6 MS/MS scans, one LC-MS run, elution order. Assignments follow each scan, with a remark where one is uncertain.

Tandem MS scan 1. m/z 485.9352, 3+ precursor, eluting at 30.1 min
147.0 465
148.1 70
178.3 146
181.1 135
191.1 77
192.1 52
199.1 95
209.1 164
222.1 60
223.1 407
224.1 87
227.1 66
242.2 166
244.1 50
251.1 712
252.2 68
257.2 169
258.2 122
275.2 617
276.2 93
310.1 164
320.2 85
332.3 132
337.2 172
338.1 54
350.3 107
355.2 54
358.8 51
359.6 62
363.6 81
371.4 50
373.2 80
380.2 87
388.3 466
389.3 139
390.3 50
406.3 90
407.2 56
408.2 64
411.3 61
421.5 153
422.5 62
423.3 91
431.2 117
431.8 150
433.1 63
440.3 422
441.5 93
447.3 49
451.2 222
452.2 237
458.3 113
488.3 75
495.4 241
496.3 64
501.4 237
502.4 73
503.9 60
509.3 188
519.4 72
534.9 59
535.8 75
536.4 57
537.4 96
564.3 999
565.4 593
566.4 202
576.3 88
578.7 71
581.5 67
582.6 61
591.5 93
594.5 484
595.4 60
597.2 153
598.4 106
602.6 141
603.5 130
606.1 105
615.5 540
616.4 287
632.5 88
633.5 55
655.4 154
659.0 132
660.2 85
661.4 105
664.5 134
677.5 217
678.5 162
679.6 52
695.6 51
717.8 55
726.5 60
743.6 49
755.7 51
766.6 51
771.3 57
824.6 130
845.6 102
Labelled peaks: y1 +K 147.0 | y2 +K 275.2 | y3 +I 388.3 | y4 +L 501.4 | y5 +N 615.5 | y6 +Q 743.6 | y11³⁺ 440.3 | b2 +HL 251.1 | b3 +V 350.3 | b9²⁺ 534.9 | b10²⁺ +I 591.5 | b11²⁺ +K 655.4 | y2-H2O 257.2 | y5-NH3 598.4 | y10-H2O²⁺ 594.5 | b3-H2O 332.3 | a2 223.1 | y3 isotope 389.3 | y4 isotope 502.4
Peptide candidates:
- HLVDEPQNLIKK + a sodium ion in place of a proton (+21.982 Da) (site open)	0.90

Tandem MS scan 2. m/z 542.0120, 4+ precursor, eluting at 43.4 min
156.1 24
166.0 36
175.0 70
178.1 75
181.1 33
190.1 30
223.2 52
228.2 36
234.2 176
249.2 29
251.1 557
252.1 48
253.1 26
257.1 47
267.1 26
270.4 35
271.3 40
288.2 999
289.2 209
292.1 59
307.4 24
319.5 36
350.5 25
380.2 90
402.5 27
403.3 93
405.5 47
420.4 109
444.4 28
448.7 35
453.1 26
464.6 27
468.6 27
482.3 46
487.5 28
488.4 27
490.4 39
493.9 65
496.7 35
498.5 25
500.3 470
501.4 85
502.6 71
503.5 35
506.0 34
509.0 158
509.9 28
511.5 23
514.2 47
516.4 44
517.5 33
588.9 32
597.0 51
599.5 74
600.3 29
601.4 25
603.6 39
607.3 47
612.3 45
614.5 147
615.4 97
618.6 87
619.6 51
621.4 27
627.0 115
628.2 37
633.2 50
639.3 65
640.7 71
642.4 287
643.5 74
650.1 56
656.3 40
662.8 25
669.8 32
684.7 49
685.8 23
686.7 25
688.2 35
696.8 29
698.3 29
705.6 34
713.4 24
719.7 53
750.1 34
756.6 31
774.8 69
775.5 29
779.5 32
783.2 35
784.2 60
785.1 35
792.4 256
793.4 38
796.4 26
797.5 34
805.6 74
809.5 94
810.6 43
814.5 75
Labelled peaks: y2 +LR 288.2 | y3 +D 403.3 | y4 +P 500.3 | y7²⁺ +SD(+37.95)V 420.4 | y13³⁺ 509.0 | b2 +LH 251.1 | b3 +E 380.2 | b5 +FD 642.4 | b16³⁺ 627.0 | b7-H2O 809.5 | y4 isotope 501.4 | b5 isotope 643.5 | b7-H2O isotope 810.6
Peptide candidates:
- LHEFDGKTRLESDVPDLR with a calcium ion in place of two protons (+37.947 Da) (unlocalised)	0.90

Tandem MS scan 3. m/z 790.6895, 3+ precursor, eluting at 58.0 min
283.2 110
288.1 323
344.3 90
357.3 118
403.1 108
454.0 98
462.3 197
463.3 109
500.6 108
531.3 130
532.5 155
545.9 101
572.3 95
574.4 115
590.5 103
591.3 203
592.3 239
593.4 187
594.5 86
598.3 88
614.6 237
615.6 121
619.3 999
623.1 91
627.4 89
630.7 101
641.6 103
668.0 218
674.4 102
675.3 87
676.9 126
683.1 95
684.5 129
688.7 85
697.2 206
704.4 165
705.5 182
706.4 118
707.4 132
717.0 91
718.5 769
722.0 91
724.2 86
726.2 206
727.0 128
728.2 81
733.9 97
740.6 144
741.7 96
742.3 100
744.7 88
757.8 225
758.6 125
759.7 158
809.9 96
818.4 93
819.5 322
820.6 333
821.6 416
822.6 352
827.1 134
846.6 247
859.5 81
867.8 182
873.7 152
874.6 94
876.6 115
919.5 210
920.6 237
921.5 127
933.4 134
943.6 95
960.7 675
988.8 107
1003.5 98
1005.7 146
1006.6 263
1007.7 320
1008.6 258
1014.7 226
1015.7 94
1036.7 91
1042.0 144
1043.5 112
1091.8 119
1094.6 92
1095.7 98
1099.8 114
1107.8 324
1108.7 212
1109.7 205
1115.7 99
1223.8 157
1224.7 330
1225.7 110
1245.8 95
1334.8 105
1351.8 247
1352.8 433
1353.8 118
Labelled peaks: y2 +LR 288.1 | y4 +ED 532.5 | y5 +S 619.3 | y6 +V 718.5 | y7 +Q 846.6 | y8 +N 960.7 | y9 +F 1107.8 | y19²⁺ 1099.8 | b6 590.5 | b7 +N 704.4 | b9 +NN(+0.98) 933.4 | b15²⁺ 827.1 | b16²⁺ +V 876.6 | b19²⁺ +SED 1042.0 | y9 isotope 1108.7
Peptide candidates:
- GDFAKANNN(+0.98)DNTFNQVSEDLR	0.40
- GDFAKANN(+0.98)NDNTFNQVSEDLR	0.30
- GDFAKANNNDN(+0.98)TFNQVSEDLR	0.15
- GDFAKAN(+0.98)NNDNTFNQVSEDLR	0.10
The doubt is over which residue is modified.

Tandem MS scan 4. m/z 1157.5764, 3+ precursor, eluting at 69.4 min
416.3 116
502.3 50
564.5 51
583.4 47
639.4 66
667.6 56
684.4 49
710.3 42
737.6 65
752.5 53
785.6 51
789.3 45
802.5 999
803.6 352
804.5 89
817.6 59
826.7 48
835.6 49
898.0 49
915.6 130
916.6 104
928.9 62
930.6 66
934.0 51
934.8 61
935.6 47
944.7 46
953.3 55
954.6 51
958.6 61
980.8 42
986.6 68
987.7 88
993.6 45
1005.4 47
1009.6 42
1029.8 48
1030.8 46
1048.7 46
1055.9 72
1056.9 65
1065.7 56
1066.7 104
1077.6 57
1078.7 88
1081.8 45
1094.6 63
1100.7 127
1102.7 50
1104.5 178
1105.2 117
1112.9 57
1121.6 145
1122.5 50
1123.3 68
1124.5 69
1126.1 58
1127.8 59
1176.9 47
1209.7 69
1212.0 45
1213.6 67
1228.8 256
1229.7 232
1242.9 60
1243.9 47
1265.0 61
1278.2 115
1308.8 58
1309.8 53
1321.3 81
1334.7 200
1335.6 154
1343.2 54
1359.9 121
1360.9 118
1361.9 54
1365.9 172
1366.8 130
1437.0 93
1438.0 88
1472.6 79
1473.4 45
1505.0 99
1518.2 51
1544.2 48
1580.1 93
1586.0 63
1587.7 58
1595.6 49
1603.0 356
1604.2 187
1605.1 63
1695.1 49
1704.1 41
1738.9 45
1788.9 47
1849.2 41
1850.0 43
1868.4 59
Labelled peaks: y3 +QIR 416.3 | y7 802.5 | y8 +I 915.6 | y9 +A 986.6 | y10 +N 1100.7 | y12 +AG 1228.8 | y13 +H 1365.9 | y14 +A 1437.0 | b5 583.4 | b7 +PH 817.6 | b8 +L 930.6 | b9 +V 1029.8 | b14 1505.0 | b20²⁺ 1121.6 | b23²⁺ +AGN 1242.9 | b24²⁺ +A 1278.2 | b25²⁺ +I 1334.7 | b15-H2O 1586.0 | y21-H2O²⁺ or y21-NH3²⁺ 1104.5 | y7 isotope 803.6 | y12 isotope 1229.7 | y13 isotope 1366.8 | y14 isotope 1438.0
Peptide candidates:
- YSFKGPHLVQ(+0.98)SDGSVPFWAHAGNAIPSSDQIR with an M+1 precursor	0.70
- YSFKGPHLVQSDGSVPFWAHAGNAIPSSDQIR with an M+2 precursor	0.10
- YSFKGPHLVQSDGSVPFWAHAGN(+0.98)AIPSSDQIR with an M+1 precursor	0.05
The 1 Da shift has two readings: isotope or deamidation.

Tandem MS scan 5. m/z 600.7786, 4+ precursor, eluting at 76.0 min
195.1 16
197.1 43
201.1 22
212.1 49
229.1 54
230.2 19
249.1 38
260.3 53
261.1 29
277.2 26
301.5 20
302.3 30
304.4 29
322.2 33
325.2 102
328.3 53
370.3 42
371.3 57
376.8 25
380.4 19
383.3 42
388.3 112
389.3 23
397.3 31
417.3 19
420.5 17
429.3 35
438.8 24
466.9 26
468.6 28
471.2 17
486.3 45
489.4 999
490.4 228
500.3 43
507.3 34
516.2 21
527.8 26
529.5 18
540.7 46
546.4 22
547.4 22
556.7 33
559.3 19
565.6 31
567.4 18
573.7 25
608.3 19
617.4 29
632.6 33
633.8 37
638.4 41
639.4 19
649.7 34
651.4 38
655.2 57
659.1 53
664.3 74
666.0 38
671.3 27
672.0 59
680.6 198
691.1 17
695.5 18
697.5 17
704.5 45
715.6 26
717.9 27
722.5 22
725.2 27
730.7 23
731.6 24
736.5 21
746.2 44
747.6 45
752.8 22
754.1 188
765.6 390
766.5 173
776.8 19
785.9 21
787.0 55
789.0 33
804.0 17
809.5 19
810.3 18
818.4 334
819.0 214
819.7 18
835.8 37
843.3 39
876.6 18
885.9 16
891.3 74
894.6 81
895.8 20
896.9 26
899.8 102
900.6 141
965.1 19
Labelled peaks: y2 +LK 260.3 | y3 +Q 388.3 | y4 +T 489.4 | y6 +YI 765.6 | b2 +NN 229.1 | b3 +V 328.3 | b15²⁺ 818.4 | b16²⁺ +Y 899.8 | y3-H2O 370.3 | y3-NH3 371.3 | y3 isotope 389.3 | y4 isotope 490.4 | y6 isotope 766.5
Peptide candidates:
- NNVESVSQTSSSTFEYITQLK + a potassium ion in place of a proton (+37.956 Da) (site open)	0.90

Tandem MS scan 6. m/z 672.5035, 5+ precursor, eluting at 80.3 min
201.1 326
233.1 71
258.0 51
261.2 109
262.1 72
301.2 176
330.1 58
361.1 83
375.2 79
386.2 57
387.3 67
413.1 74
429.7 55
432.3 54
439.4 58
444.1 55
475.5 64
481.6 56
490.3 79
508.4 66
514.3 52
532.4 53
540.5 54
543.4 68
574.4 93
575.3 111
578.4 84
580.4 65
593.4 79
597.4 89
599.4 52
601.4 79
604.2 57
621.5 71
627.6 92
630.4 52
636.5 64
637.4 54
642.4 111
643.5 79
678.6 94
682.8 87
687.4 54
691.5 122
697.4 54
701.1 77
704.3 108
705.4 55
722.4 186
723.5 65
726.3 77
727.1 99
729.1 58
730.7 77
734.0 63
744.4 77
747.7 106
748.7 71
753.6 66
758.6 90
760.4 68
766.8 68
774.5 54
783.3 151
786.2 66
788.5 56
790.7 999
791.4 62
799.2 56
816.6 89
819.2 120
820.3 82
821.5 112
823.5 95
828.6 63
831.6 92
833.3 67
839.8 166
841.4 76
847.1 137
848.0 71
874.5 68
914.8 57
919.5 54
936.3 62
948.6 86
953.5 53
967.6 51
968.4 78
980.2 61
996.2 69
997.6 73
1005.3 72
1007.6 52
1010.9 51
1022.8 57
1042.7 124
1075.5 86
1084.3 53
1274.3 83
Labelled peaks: y3 +GPK 301.2 | y5 +LE 543.4 | y6 +V 642.4 | y13²⁺ 758.6 | y22³⁺ 847.1 | b2 +TV 201.1 | b5 +MEN 575.3 | b6 +F 722.4 | b7 +V 821.5 | b11²⁺ 627.6 | b12²⁺ +K 691.5 | b6-H2O 704.3 | b6 isotope 723.5
Peptide candidates:
- TVMENFVAFVDKC(+57.02)C(+57.02)AADDKEGC(+57.02)FVLEGPK and a sodium ion in place of a proton (+21.982 Da), position not fixed by the fragments	0.40

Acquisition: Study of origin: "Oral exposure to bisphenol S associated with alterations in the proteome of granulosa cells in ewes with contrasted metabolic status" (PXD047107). Sampled organism(s): Ovis aries. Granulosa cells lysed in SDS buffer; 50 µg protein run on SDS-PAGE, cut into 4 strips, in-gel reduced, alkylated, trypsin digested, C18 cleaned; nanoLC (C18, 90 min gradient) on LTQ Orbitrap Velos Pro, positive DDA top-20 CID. Experimental condition: strain: Ile-de-France; material: granulosa cells from preovulatory follicles; fraction: gel band 2. The protease used was trypsin. Data acquired on LTQ Orbitrap Velos. Fragment m/z values are accurate only to about 0.5.